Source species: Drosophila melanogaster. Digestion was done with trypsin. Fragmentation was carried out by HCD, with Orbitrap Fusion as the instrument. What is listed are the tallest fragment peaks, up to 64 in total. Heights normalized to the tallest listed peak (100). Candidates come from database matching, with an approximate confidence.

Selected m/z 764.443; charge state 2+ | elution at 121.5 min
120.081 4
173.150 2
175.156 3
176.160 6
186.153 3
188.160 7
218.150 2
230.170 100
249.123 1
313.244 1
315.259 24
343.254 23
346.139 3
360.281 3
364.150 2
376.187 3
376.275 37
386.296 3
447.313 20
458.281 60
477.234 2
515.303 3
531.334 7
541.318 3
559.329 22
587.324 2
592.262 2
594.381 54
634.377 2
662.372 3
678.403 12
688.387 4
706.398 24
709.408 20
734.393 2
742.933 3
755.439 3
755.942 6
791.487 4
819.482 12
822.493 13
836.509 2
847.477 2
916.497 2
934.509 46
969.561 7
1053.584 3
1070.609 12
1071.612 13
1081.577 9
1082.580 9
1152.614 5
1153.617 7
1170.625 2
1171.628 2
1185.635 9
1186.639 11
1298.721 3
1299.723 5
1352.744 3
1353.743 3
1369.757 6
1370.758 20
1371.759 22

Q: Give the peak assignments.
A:
* 376.28 = y1
* 447.31 = y2
* 594.38 = y3
* 709.41 = y4
* 822.49 = y5
* 969.56 = y6
* 1070.61 = y7
* 1185.64 = y8
* 343.25 = b1
* 458.28 = b2
* 559.33 = b3
* 706.40 = b4
* 819.48 = b5
* 934.51 = b6
* 1081.58 = b7
* 1152.61 = b8
* 1053.58 = y7-NH3
* 541.32 = b3-H2O
* 688.39 = b4-H2O
* 916.50 = b6-H2O
* 315.26 = a1
* 531.33 = a3
* 678.40 = a4
* 791.49 = a5
* 755.44 = precursor-H2O²⁺
* 249.12 = internal-TF
* 346.14 = internal-DTF-H2O
* 364.15 = internal-DTF
* 376.19 = internal-FLD
* 477.23 = internal-DTFL
* 120.08 = imm. F
* 230.17 = cleaved tag
* 1071.61 = y7 iso1
* 1082.58 = b7 iso1
* 1153.62 = b8 iso1
* 1186.64 = y8 iso1

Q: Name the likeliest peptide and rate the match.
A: (+229.16)-IDTFLDFAK(+229.16) [firm]

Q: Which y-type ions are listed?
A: y1, y2, y3, y4, y5, y6, y7 and y8.

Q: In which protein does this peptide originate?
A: Alpha-mannosidase (LManII, Q9VKV1), residues 276 to 284.

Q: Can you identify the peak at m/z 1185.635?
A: The m/z 1185.635 peak is y8, meaning the last 8 residues (DTFLDFAK), charge 1+.

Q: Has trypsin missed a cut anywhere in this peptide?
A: The peptide contains none.